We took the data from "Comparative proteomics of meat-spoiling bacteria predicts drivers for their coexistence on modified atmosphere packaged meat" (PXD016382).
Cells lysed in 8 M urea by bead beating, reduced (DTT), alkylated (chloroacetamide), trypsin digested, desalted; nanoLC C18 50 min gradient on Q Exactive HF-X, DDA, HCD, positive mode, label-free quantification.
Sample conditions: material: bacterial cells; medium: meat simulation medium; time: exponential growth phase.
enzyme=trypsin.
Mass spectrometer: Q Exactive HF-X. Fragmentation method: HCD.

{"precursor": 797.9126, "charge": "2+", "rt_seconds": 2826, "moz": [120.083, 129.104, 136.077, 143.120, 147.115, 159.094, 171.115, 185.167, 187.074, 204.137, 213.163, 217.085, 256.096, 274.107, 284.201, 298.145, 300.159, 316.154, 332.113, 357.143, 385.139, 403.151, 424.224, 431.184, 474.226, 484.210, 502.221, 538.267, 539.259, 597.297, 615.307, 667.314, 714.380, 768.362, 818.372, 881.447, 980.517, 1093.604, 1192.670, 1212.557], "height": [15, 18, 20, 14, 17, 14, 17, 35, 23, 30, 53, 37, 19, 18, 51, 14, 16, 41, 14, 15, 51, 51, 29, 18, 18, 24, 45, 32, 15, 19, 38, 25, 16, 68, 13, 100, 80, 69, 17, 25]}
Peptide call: ADSEVLVITENGYGK - high, 99%
Mods: none; Chemical formula: C69H111N17O26; Calculated monoisotopic mass: 1593.7886 Da; Error: +13.8 ppm; Explained intensity: 84%; Bond coverage: 12 of 14; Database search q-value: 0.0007; Organism: Carnobacterium divergens; Precursor neutral mass: 1593.811 Da; Residues the ladder does not order: A1-D2, G12-Y13
Fragment ions: 881.447 (y8); 980.517 (y9); 1093.604 (y10); 768.362 (y7); 213.163 (internal VL); 403.151 (b4); 385.139 (b4-H2O); 502.221 (b5); 316.154 (internal SEV); 615.307 (b6); 217.085 (internal SE); 185.167 (internal VL-CO); 538.267 (y5); 204.137 (y2); 424.224 (y4); 667.314 (y6); 484.210 (b5-H2O); 187.074 (b2); 136.077 (immonium Y); 597.297 (b6-H2O); 256.096 (b3-H2O); 274.107 (b3); 129.104 (y1-H2O); 431.184 (internal DSEV); 474.226 (a5); 147.115 (y1); 1192.670 (y11); 714.380 (b7); 298.145 (internal SEV-H2O); 332.113 (internal DSE)